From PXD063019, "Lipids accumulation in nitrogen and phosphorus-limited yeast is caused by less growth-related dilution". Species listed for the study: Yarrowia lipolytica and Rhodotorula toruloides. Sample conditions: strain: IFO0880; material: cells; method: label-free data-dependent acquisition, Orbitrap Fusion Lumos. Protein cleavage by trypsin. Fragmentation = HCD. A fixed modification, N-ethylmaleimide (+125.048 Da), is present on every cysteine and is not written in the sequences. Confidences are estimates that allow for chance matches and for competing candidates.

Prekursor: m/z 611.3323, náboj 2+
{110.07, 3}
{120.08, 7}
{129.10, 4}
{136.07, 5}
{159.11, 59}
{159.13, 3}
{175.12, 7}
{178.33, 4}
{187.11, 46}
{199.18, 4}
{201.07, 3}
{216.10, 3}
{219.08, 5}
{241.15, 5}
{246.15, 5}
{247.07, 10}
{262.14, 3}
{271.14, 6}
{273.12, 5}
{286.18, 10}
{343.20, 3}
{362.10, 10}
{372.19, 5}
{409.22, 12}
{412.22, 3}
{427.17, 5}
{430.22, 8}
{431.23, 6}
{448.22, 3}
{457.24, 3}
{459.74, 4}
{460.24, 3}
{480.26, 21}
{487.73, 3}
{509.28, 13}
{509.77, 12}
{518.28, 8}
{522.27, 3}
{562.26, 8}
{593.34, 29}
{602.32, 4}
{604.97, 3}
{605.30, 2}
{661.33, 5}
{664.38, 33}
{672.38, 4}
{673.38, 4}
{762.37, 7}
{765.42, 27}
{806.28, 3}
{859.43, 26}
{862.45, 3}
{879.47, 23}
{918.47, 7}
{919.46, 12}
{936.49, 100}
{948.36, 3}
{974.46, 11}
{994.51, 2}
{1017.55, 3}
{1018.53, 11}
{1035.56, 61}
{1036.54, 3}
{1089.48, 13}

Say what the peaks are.
Imm-Y 136.07; a2 159.11; y1 175.12; b2 187.11; internal NT 216.10; y2 246.15; internal VGN 271.14; internal GNT 273.12; b3 286.18; b4 343.20; internal VGNT 372.19; y3 409.22; y8-H2O^2 431.23; b5 457.24; y9-H2O^2 459.74; y9-NH3^2 460.24; y4 480.26; y10-H2O^2 509.28; y10-NH3^2 509.77; y10^2 518.28; y5 593.34; y6 664.38; y7 765.42; y8 879.47; y9-H2O 918.47; y9-NH3 919.46; y9 936.49; y10-H2O 1017.55; y10-NH3 1018.53; y10 1035.56

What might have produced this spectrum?
SVVGNTALAYAR - confident

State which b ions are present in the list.
b2, b3, b4 and b5.

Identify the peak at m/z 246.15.
It is y2 at m/z 246.15: the last 2 residues (AR), charge 1+.